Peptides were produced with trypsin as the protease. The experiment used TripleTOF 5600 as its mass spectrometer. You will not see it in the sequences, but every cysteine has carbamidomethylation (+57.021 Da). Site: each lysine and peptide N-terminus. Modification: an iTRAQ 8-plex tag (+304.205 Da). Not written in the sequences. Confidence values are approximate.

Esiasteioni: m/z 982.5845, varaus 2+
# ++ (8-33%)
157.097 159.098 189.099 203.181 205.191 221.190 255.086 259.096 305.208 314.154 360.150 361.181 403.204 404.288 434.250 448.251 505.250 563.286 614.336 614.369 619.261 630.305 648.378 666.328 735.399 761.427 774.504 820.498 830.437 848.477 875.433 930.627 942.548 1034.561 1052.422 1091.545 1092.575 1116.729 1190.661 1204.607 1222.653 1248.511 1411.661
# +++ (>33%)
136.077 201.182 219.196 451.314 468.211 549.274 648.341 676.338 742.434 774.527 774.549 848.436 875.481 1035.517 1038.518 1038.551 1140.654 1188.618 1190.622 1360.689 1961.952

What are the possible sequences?
EDVSIWGVPLLK - very high

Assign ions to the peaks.
451.314  y1
774.549  y4
930.627  y6
1116.729  y7
434.250  b1
549.274  b2
648.341  b3
848.477  b5
1034.561  b6
1091.545  b7
1190.622  b8
830.437  b5-H2O

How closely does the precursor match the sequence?
Computed m/z 982.5875, giving -3.0 ppm error.

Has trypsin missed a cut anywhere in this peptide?
It has none.

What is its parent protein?
CRAL-TRIO domain-containing protein (Ahy_B03g067310, A0A445A6E5), residues 143 to 154; number of other genes with the same peptide: 1.